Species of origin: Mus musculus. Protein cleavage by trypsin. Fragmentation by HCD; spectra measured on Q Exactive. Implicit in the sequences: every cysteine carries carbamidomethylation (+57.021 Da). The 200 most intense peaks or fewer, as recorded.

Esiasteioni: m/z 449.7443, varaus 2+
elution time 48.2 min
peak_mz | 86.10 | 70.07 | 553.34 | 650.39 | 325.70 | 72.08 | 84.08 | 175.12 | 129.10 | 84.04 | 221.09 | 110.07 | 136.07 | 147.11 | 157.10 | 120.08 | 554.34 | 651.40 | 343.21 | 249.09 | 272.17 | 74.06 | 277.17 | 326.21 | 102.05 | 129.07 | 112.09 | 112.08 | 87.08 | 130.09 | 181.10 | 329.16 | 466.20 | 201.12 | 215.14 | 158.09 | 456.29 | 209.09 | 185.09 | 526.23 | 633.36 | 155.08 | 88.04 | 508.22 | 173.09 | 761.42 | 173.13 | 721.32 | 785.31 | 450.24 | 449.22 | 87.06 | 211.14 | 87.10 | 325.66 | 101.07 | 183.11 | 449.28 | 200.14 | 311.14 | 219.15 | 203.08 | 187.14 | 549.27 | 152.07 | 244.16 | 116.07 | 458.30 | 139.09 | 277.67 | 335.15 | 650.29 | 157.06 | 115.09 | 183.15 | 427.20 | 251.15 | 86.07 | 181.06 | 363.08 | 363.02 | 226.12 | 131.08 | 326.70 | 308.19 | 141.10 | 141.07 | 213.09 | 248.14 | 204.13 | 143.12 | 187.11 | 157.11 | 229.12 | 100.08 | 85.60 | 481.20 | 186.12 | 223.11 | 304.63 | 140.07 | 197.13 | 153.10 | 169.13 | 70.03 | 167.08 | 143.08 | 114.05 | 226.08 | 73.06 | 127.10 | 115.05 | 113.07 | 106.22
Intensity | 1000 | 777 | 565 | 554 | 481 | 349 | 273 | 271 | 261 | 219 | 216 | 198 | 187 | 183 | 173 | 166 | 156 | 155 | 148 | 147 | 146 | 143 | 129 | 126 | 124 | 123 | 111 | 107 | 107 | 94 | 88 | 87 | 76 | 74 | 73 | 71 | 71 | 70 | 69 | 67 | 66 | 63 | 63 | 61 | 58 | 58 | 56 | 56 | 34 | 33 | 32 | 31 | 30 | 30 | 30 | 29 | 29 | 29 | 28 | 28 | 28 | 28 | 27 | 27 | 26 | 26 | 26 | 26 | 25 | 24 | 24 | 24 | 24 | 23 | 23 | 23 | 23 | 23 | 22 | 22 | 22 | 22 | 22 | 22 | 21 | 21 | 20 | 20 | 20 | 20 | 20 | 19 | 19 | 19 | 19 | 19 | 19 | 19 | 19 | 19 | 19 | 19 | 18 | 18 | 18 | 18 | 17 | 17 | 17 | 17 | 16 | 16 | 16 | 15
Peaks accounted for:
175.12 → y1
343.21 → y3
456.29 → y4
553.34 → y5
277.17 → y5++
650.39 → y6
325.70 → y6++
249.09 → b2
157.11 → y1-H2O
158.09 → y1-NH3
633.36 → y6-NH3
185.09 → b2-CH4SO
221.09 → a2
183.15 → PL-CO internal
211.14 → PL internal
308.19 → PPL internal
70.07 → imm P
74.06 → imm T
86.10 → imm L/I
112.09 → imm R-NH3
87.10 → imm L/I M+1
277.67 → y5++ M+1
554.34 → y5 M+1
651.40 → y6 M+1
Possible sequences:
- M[Oxidation]TPPLPAR (prob. 0.98)
Precursor error: -0.2 ppm
Bonds covered: 5 of 7
Source protein: Glial fibrillary acidic protein (Gfap, P03995)
Residues: 39-46
Taxon: Mus musculus
Precursor neutral mass: 897.474 Da
Order not shown by the fragments: M1-T2, P6-A7